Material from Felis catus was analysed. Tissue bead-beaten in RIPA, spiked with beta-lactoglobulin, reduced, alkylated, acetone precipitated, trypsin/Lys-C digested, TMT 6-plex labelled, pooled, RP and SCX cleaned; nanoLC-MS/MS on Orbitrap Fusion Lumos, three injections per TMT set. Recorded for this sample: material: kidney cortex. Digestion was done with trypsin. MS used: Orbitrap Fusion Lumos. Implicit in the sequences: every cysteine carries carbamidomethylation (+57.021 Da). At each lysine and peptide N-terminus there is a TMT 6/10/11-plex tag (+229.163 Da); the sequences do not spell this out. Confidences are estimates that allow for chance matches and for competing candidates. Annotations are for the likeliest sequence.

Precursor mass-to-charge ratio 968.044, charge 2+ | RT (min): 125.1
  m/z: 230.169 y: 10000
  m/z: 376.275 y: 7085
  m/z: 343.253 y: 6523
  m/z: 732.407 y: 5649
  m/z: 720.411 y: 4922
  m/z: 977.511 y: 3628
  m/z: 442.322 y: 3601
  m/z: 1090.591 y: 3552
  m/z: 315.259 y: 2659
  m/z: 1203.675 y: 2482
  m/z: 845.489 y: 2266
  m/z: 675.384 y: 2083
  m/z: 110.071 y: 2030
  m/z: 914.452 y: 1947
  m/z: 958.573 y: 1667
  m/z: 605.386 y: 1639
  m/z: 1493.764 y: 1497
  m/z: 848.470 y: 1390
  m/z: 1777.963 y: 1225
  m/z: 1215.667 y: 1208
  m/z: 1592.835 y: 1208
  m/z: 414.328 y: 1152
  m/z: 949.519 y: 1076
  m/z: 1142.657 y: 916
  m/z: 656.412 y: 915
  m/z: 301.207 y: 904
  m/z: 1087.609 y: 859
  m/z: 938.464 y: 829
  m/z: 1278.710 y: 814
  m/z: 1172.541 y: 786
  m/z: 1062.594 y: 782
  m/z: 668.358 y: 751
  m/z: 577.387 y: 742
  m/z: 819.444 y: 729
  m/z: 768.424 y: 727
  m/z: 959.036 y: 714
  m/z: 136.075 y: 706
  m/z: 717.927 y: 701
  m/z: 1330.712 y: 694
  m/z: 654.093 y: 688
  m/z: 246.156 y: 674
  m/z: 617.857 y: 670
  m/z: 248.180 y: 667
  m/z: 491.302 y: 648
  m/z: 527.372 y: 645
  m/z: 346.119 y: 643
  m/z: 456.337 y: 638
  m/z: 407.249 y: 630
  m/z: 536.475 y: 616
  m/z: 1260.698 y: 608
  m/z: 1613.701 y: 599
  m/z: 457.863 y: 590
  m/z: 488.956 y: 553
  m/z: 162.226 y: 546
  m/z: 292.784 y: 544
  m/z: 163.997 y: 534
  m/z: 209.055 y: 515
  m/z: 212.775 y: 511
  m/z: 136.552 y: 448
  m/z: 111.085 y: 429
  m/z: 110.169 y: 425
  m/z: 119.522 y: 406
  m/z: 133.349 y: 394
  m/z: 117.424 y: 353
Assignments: 376.275 is y1 +K; 491.302 is y2 +D; 675.384 is y4 +PS; 732.407 is y5 +G; 845.489 is y6 +L; 958.573 is y7 +L; 1087.609 is y8 +E; 1215.667 is y9 +Q; 1330.712 is y10 +D; 1493.764 is y11 +Y; 1592.835 is y12 +V; 343.253 is b1 +L; 442.322 is b2 +V; 605.386 is b3 +Y; 720.411 is b4 +D; 848.470 is b5 +Q; 977.511 is b6 +E; 1090.591 is b7 +L; 1203.675 is b8 +L; 1260.698 is b9 +G; 315.259 is a1; 414.328 is a2; 577.387 is a3; 949.519 is a6; 1062.594 is a7; 959.036 is p-H2O^2; 136.075 is imm Y; 230.169 is whole tag
Best match: LVYDQELLGPSDK
Est. probability: 0.99
Other contenders: none found
Elemental formula: C82[13C]8H145N17[15N]2O27 | Calculated mass: 1934.0766 Da | Intensity explained: 73% | Backbone bonds with an ion: 11 of 12 | Peptide ends: one end was not made by the enzyme